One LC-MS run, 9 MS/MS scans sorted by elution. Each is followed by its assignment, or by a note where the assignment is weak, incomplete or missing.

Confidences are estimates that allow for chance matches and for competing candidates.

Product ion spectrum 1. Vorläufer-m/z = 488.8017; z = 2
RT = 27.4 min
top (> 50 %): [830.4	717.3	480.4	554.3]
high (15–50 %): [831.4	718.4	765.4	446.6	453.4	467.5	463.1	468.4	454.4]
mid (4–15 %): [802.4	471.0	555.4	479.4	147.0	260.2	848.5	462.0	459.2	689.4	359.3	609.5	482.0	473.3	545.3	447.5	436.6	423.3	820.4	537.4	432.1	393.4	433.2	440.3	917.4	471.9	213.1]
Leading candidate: RGLLNYLK
Probability correct: 0.90
Neutral mass: 975.589 Da
Fragment assignments: y1 at 147.0, y2 at 260.2, b6(2+) at 359.3, y3 at 423.3, b4 at 440.3, b5 at 554.3, b5 isotope at 555.4, a6 at 689.4, b6 at 717.3, b6 isotope at 718.4, a7 or y7-18 at 802.4, y7 at 820.4, b7 at 830.4, b7 isotope at 831.4

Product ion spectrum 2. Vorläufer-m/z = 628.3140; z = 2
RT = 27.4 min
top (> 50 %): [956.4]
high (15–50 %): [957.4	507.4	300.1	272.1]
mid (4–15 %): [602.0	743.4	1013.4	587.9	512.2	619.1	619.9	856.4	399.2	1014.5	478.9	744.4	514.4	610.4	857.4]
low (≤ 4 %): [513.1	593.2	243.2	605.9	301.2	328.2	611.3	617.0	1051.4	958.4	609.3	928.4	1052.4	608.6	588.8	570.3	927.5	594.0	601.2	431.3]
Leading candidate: not identified
Neutral mass: 1254.613 Da

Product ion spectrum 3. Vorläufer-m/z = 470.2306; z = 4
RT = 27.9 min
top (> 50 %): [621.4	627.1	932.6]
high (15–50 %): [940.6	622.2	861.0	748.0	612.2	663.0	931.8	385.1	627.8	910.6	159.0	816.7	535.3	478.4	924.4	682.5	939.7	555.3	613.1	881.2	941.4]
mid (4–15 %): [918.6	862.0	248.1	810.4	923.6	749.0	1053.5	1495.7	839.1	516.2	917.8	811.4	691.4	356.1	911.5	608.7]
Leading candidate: no confident match
Neutral mass: 1876.893 Da

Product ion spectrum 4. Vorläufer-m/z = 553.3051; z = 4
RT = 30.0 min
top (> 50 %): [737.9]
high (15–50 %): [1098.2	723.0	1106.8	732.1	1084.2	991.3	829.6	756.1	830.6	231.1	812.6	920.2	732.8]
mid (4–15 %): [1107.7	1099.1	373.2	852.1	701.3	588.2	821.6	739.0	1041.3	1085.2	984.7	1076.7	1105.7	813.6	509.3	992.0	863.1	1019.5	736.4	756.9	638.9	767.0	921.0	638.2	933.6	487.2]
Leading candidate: unidentified
Neutral mass: 2209.191 Da

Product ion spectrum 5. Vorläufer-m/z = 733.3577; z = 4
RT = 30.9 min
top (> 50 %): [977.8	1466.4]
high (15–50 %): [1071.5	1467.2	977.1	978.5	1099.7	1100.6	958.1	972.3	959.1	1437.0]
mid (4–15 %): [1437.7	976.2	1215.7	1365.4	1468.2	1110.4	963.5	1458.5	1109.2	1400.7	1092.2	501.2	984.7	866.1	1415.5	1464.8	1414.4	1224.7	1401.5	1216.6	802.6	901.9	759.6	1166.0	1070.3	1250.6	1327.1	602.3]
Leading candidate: unknown
Neutral mass: 2929.402 Da

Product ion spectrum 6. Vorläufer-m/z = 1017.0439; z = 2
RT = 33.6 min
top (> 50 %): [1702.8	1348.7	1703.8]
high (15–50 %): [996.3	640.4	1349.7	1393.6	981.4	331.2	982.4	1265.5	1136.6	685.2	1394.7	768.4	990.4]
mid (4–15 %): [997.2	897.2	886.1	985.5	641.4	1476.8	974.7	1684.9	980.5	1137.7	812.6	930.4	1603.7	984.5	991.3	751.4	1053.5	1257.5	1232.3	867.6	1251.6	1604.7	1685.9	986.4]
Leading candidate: no reliable match
Neutral mass: 2032.073 Da

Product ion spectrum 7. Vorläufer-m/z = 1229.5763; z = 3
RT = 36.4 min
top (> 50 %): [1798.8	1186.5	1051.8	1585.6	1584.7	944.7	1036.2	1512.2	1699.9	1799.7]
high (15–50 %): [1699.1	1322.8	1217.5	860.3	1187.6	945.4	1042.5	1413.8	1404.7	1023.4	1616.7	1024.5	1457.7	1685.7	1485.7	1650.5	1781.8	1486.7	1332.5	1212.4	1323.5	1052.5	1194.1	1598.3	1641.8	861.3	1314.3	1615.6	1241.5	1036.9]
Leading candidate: unassigned
Neutral mass: 3685.707 Da

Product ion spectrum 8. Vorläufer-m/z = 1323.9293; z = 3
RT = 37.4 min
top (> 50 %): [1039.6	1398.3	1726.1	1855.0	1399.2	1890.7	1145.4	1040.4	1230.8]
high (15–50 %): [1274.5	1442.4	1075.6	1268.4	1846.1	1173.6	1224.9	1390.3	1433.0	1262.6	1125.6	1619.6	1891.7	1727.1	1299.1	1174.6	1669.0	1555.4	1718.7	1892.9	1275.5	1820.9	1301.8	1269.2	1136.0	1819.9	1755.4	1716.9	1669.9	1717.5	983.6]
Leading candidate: unassigned
Neutral mass: 3968.766 Da

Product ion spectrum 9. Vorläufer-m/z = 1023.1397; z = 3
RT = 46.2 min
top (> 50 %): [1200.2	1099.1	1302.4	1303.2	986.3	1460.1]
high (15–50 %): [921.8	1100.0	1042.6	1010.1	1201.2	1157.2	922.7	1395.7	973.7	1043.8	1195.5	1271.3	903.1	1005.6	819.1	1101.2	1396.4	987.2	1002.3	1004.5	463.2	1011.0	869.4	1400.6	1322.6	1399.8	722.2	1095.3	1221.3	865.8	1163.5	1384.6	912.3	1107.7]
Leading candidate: unknown
Neutral mass: 3066.397 Da

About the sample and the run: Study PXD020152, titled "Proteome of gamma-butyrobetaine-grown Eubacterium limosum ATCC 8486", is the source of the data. Sample origin: Eubacterium limosum. Sample details: strain: ATCC 8486; genome: CP019962.1; material: cells; treatment: gamma-butyrobetaine as growth substrate; dose: 50 mM; medium: defined anaerobic low salt medium. For digestion, trypsin was used. For these measurements the instrument was Orbitrap Fusion. Fragment masses are of low resolution, good to about 0.5 m/z.